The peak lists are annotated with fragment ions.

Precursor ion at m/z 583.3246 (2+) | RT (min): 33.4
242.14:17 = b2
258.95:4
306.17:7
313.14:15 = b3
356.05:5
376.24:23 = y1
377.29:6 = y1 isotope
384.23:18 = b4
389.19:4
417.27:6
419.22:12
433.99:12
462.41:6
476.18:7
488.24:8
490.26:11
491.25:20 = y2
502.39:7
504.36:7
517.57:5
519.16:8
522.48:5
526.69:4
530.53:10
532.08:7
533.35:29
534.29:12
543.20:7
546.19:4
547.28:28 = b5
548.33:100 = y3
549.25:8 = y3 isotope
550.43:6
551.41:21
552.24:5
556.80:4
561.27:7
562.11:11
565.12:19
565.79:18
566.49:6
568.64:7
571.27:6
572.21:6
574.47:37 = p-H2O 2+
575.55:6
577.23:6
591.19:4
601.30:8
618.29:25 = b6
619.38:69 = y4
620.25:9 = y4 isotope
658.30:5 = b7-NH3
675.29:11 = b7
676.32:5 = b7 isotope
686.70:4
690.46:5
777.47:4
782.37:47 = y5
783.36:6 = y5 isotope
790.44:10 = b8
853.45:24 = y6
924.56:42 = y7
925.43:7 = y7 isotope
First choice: LQAAYAGDK(tmt)
Est. probability: 0.99
Modified residues: a TMT 6/10/11-plex tag on K9; Molecular formula: C49[13C]4H85N12[15N]O16; Theoretical neutral mass: 1164.6342 Da; Share of listed intensity explained: 61%; Bonds covered: 7 of 8; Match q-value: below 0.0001; Protein: Spectrin beta chain, non-erythrocytic 1 (SPTBN1, Q01082); Location: 1870-1878; Neutral mass: 1164.635 Da

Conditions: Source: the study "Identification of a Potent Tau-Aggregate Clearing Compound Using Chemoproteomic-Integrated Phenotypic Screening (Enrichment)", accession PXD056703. The sample originates from Homo sapiens. The sample: strain: SH-SY5Y; material: cell lysate; extract: streptavidin enrichment of probe-labelled proteins. The protease here was trypsin. Acquired on Orbitrap Fusion Lumos with CID. Fragment m/z values are accurate only to about 0.5.